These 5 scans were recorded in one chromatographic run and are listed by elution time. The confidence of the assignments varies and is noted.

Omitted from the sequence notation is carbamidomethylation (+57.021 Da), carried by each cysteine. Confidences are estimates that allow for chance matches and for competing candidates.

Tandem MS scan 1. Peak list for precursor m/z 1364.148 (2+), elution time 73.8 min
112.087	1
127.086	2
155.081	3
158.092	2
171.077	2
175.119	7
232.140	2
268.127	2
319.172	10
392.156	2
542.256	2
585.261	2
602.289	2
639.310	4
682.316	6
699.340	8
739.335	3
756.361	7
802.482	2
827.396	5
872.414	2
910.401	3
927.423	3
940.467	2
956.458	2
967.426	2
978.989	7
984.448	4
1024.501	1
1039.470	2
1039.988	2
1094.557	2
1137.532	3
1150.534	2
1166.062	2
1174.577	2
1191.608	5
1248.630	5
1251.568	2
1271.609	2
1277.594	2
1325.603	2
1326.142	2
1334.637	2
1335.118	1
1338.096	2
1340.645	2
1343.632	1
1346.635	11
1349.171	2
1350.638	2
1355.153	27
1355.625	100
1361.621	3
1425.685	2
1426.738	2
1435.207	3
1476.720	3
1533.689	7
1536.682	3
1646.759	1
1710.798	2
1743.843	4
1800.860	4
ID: QGPSGASGERGPPGPM[+15.9949]GPPGLAGPPGESGR 0.95
Assignments: 1355.625 = p-NH3++ | 319.172 = y3+ | 699.340 = y7+ | 756.361 = y8+ | 978.989 = y21++ | 175.119 = y1+ | 682.316 = y7-NH3+ | 1191.608 = y13+ | 1248.630 = y14+ | 827.396 = y9+ | 1800.860 = y20+ | 1743.843 = y19+ | 984.448 = b11+ | 739.335 = y8-NH3+ | 927.423 = b10+ | 1536.682 = b17+ | 155.081 = internal-GP | 910.401 = b10-NH3+ | 1271.609 = y28++ | 1094.557 = y12+ | 127.086 = internal-GP-CO | 956.458 = a11+ | 967.426 = b11-NH3+ | 602.289 = y6+ | 585.261 = b7+ | 1174.577 = y13-NH3+ | 232.140 = y2+ | 158.092 = a2+ | 112.087 = immonium R-NH3

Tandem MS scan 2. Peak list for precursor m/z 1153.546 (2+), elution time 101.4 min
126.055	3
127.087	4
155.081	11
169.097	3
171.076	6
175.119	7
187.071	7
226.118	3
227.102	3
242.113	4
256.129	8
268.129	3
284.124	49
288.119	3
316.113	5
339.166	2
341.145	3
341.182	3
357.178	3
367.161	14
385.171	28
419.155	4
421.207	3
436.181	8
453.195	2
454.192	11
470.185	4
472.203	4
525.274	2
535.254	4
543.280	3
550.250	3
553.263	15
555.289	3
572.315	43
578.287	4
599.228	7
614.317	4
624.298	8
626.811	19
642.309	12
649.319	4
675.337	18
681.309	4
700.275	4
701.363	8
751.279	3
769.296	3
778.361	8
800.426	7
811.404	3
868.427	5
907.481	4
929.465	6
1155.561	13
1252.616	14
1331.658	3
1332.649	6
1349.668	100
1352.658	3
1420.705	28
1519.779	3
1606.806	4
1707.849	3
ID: [+43.0058]-SGEPGQTSVAPPPEEVEPGSGVR 0.99
Assignments: 1349.668 = y13+ | 284.124 = internal-GEP | 572.315 = y6+ | 1420.705 = y14+ | 626.811 = y12++ | 675.337 = y13++ | 1252.616 = y12+ | 1155.561 = y11+ | 155.081 = internal-PG | 701.363 = y7+ | 187.071 = internal-GE | 175.119 = y1+ | 800.426 = y8+ | 929.465 = y9+ | 1332.649 = y13-NH3+ | 1606.806 = y16+ | 242.113 = internal-PGS | 578.287 = y11++ | 681.309 = internal-PPEEVE | 127.087 = internal-PG-CO | 649.319 = internal-PPPEEV | 1519.779 = y15+ | 555.289 = y6-NH3+ | 550.250 = internal-PPPEE | 341.145 = internal-GEPG | 1331.658 = y13-H2O+ | 227.102 = internal-EP | 169.097 = internal-AP | 1707.849 = y17+ | 421.207 = internal-PPPE | 453.195 = internal-PPEE

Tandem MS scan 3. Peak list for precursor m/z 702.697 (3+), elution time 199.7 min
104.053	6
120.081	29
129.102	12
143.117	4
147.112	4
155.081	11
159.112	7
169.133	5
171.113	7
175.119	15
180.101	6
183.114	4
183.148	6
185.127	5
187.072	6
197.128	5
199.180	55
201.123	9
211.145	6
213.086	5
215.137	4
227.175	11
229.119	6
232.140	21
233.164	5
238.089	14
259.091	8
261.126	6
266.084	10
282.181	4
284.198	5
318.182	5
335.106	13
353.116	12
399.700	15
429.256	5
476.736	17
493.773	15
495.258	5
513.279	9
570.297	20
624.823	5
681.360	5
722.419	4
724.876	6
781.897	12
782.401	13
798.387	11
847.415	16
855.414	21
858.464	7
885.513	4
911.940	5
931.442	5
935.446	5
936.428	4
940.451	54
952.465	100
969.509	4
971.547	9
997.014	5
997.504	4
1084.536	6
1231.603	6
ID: LIGEMNSLFDEVRQIEGR 0.99
Assignments: 199.180 = a2+ | 940.451 = y16++ | 120.081 = immonium F | 232.140 = y2+ | 847.415 = y14++ | 493.773 = y8++ | 175.119 = y1+ | 782.401 = y13++ isotope | 781.897 = y13++ | 227.175 = b2+ | 513.279 = internal-EVRQ | 104.053 = immonium M | 1084.536 = y9-NH3+ | 1231.603 = y10-NH3+ | 724.876 = y12++ | 681.360 = y11++ | 429.256 = y7++ | 624.823 = y10++ | 284.198 = b3+ | 931.442 = y16-H2O++ | 911.940 = y15++ | 969.509 = y8-NH3+

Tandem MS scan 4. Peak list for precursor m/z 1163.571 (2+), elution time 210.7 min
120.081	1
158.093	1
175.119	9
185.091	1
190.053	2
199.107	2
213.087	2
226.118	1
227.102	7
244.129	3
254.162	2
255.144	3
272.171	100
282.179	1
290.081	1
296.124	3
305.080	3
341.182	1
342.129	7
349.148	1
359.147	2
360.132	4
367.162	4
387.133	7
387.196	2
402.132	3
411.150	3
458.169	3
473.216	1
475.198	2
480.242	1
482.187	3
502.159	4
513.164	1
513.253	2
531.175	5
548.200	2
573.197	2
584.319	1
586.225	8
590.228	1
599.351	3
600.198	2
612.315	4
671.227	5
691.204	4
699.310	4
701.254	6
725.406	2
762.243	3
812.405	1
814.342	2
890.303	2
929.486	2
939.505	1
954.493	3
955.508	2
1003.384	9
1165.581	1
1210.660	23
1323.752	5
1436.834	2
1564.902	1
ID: [+42.0106]-M[+15.9949]DPECAQLLPALCAVLVDPR 0.99
Assignments: 272.171 = y2+ | 1210.660 = y11+ | 175.119 = y1+ | 1003.384 = b8+ | 586.225 = internal-PECAQ | 342.129 = internal-DPE | 387.133 = internal-PEC | 227.102 = internal-PE | 531.175 = b4+ | 1323.752 = y12+ | 360.132 = internal-CAQ | 691.204 = b5+ | 502.159 = internal-DPEC | 612.315 = internal-PALCAV | 699.310 = internal-PECAQL | 255.144 = y2-NH3+ | 762.243 = b6+ | 402.132 = b3+ | 305.080 = b2+ | 954.493 = y17-NH3++ | 599.351 = y5+ | 458.169 = internal-PECA | 1436.834 = y13+ | 387.196 = y3+ | 199.107 = internal-PE-CO | 254.162 = y2-H2O+ | 190.053 = b1+ | 929.486 = y8+ | 890.303 = b7+ | 213.087 = internal-DP | 513.164 = b4-H2O+ | 185.091 = internal-DP-CO | 282.179 = internal-LPA | 290.081 = internal-EC | 473.216 = internal-CAQL | 158.093 = y1-NH3+

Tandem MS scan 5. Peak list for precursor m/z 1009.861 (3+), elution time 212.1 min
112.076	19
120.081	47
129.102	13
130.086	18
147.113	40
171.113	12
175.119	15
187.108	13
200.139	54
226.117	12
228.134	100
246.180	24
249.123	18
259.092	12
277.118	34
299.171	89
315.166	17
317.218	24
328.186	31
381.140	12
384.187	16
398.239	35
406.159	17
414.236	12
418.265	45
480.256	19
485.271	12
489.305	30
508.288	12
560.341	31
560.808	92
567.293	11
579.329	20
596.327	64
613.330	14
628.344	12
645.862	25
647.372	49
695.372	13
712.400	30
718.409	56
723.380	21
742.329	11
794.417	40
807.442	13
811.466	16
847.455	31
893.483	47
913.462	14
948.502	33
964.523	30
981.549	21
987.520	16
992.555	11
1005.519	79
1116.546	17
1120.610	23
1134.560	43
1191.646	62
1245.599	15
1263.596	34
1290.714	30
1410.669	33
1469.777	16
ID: [+43.0058]-NLAVSQ[+0.9840]VVHKAVLDVFEEGTEASAATAVK 0.50; alternatively N[+0.9840]LAVSQVVHK[+43.0058]AVLDVFEEGTEASAATAVK 0.30; alternatively [+43.0058]-N[+0.9840]LAVSQVVHKAVLDVFEEGTEASAATAVK 0.15
The site of the modification is ambiguous.
Assignments for the leading candidate: 560.808 = b10++ | 1005.519 = y11+ | 596.327 = b11++ | 1191.646 = b11+ | 718.409 = y8+ | 200.139 = internal-KA | 647.372 = y7+ | 120.081 = immonium F | 418.265 = y4+ | 1134.560 = y12+ | 147.113 = y1+ | 277.118 = internal-FE | 1263.596 = y13+ | 948.502 = y10+ | 1410.669 = y14+ | 560.341 = y6+ | 847.455 = y9+ | 328.186 = internal-Q[+0.9840]VV | 1290.714 = b12+ | 489.305 = y5+ | 645.862 = b12++ | 246.180 = y2+ | 317.218 = y3+ | 1120.610 = b10+ | 249.123 = internal-FE-CO | 130.086 = y1-NH3+ | 406.159 = internal-FEE | 315.166 = internal-AATA | 1116.546 = y12-H2O+ | 987.520 = y11-H2O+ | 1245.599 = y13-H2O+ | 129.102 = y1-H2O+ | 187.108 = internal-VS | 171.113 = internal-AV | 259.092 = internal-EE

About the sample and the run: The sample was sourced from Homo sapiens. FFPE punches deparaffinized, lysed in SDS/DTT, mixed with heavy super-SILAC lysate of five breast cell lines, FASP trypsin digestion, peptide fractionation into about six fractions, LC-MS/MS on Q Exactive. Recorded for this sample: material: breast tumour tissue (FFPE) spiked with super-SILAC mix. Peptides were produced with trypsin as the protease. Fragment ions were generated by HCD.